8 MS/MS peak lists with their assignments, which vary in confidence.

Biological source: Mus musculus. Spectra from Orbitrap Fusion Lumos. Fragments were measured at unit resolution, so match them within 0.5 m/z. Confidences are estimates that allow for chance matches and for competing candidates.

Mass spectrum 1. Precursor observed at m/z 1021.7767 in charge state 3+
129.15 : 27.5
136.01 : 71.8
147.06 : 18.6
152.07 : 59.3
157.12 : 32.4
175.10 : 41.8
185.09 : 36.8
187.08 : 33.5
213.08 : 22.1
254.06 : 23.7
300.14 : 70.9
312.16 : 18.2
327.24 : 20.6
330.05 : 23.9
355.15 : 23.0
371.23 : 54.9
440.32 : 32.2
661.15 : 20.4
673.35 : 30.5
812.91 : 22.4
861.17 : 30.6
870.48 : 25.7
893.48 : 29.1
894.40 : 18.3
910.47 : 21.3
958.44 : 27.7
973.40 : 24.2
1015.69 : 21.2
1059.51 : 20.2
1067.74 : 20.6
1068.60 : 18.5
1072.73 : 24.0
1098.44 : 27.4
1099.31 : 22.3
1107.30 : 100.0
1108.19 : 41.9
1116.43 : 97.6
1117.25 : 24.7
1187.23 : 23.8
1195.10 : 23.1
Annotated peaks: nothing assigned
Suggested sequence: unassigned
Measured neutral mass: 3062.308 Da

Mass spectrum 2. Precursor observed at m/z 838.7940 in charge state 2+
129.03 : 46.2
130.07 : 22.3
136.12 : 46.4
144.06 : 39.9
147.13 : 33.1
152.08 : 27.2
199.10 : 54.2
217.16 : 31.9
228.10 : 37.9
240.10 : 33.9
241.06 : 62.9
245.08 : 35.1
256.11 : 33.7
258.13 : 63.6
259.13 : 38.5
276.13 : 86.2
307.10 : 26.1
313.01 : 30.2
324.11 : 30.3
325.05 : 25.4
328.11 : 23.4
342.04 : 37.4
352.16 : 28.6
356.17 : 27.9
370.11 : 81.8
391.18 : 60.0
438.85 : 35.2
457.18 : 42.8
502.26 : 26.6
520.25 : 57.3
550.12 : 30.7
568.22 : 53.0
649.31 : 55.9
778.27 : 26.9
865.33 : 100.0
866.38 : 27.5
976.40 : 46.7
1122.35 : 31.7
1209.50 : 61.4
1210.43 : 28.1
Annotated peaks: y1 +K = 147.13; y2 +E = 276.13; y3 +D = 391.18; y4 +E = 520.25; y5 +E = 649.31; y6 +E = 778.27; y7 +S = 865.33; y9 +EQ = 1122.35; y10 +S = 1209.50; y1-H2O = 129.03; y4-H2O = 502.26; b4-H3PO4 = 241.06; b5-H3PO4 = 370.11; b6-H3PO4 = 457.18; a3 = 144.06; y7 13C = 866.38; y10 13C = 1210.43
Suggested sequence: GGGS[+79.9663]ESEQSEEEDEK
Reliability: 0.95
PTMs: phosphorylation on S4
Molecular formula: C60H94N17O37P
Error: +0.0 ppm
Bond coverage: 9 of 14
Measured neutral mass: 1675.573 Da

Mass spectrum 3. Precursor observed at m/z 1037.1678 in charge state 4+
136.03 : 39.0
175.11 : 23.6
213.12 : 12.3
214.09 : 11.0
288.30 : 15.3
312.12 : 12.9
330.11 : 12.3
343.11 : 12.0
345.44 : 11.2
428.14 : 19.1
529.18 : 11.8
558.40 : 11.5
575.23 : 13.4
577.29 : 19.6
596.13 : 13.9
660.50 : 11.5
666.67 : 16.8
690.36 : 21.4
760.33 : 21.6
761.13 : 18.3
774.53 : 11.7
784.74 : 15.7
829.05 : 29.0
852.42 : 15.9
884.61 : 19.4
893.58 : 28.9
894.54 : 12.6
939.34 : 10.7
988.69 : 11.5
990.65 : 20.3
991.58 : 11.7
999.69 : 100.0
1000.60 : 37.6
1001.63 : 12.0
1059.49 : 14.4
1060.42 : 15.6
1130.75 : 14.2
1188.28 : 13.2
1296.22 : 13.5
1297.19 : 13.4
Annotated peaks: nothing assigned
Suggested sequence: no peptide assigned
Measured neutral mass: 4144.642 Da

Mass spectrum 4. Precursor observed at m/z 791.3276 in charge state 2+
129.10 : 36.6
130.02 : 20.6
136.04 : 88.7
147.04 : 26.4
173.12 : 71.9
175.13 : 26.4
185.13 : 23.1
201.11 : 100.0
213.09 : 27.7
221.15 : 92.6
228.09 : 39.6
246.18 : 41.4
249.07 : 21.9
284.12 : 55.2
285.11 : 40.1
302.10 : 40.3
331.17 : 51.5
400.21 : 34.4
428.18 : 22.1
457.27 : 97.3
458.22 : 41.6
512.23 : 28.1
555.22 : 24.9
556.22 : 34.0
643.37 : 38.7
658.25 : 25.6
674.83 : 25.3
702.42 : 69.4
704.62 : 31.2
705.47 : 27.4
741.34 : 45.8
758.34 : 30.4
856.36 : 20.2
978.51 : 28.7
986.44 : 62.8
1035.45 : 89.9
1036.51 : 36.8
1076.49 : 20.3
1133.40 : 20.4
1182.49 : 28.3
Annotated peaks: y1 +K = 147.04; y3 +PS = 331.17; y5 +GS[+79.9663] = 555.22; y7 +SV = 741.34; y8 +D = 856.36; y10 +GY = 1076.49; y11 +G = 1133.40; b2 +AE = 201.11; b3 +T = 302.10; y1-H2O = 129.10; y4-H3PO4 = 400.21; y5-H3PO4 = 457.27; y6-H3PO4 = 556.22; y7-H3PO4 = 643.37; y8-H3PO4 = 758.34; y10-H3PO4 = 978.51; y11-H3PO4 = 1035.45; y12-H3PO4 = 1182.49; b3-H2O = 284.12; a2 = 173.12; immonium Y = 136.04; y11-H3PO4 13C = 1036.51
Suggested sequence: AETFGGYDSVGS[+79.9663]PSK
Reliability: 0.99
PTMs: phosphorylation on S12
Molecular formula: C65H97N16O28P
Error: +0.7 ppm
Bond coverage: 9 of 14
Measured neutral mass: 1580.641 Da

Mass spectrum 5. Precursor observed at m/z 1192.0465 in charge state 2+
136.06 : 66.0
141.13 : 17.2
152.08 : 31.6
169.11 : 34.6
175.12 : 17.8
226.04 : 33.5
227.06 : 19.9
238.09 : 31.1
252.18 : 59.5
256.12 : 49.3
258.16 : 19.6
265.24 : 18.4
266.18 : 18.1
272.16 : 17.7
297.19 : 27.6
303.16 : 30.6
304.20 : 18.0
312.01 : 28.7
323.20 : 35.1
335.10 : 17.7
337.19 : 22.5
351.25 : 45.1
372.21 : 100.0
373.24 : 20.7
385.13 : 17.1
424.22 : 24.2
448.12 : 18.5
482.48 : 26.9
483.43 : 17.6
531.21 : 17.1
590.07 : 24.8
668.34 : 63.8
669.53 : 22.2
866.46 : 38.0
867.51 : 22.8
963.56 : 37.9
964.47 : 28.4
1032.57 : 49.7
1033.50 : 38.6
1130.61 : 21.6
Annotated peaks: nothing assigned
Suggested sequence: not identified
Measured neutral mass: 2382.078 Da

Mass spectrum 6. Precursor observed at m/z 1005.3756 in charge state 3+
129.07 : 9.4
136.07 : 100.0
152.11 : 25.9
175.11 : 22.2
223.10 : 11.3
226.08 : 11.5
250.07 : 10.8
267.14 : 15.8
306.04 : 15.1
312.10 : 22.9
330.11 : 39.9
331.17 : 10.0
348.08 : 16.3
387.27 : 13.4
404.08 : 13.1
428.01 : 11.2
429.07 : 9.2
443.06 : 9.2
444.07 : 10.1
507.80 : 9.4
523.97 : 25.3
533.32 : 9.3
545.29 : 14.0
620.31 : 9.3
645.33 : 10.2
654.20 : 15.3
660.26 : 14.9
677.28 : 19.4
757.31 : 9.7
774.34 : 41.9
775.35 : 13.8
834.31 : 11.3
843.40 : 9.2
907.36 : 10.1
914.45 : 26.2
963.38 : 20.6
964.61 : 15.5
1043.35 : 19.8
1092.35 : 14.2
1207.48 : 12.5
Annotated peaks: nothing assigned
Suggested sequence: unidentified
Measured neutral mass: 3013.105 Da

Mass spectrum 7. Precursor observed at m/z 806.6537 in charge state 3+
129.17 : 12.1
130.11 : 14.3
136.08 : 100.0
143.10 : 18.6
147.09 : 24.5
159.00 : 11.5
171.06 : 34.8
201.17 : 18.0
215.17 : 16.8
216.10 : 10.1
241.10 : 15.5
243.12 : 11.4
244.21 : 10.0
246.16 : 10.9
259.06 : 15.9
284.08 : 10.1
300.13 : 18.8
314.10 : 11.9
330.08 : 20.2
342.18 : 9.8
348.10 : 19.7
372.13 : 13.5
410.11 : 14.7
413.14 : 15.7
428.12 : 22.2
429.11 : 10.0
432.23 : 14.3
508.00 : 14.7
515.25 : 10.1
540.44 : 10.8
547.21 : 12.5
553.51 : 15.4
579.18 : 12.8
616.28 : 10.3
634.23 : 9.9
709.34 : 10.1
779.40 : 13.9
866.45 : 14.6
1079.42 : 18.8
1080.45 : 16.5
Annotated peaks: y1 +K = 147.09; y2 +V = 246.16; y3 +W = 432.23; y4 +D = 547.21; y5 +S = 634.23; b2 +VA = 171.06; b3 +E = 300.13; b4 +L = 413.14; y5-H2O = 616.28; y6-H2O = 779.40; y7-H3PO4 = 866.45; a2 = 143.10; immonium Y = 136.08; immonium W = 159.00
Suggested sequence: VAELEEEQS[+79.9663]QGSSS[+79.9663]YSDWVK
Reliability: 0.15
Competing matches: VAELEEEQSQGS[+79.9663]SS[+79.9663]YSDWVK - 0.15; VAELEEEQSQGSS[+79.9663]S[+79.9663]YSDWVK - 0.10; VAELEEEQS[+79.9663]QGSSSYS[+79.9663]DWVK - 0.10
Measured neutral mass: 2416.939 Da

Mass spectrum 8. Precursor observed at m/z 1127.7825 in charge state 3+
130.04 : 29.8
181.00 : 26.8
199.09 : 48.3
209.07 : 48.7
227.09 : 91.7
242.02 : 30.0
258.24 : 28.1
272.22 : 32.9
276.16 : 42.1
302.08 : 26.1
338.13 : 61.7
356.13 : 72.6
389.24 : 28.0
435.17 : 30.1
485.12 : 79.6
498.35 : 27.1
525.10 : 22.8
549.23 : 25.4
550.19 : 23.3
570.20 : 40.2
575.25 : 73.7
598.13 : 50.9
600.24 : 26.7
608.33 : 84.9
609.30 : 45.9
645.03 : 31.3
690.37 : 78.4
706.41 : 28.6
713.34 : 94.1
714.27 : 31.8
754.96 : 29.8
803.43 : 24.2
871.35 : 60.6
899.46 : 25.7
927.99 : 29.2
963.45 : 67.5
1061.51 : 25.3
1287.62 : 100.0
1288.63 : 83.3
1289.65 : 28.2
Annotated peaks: nothing assigned
Suggested sequence: unknown
Measured neutral mass: 3380.326 Da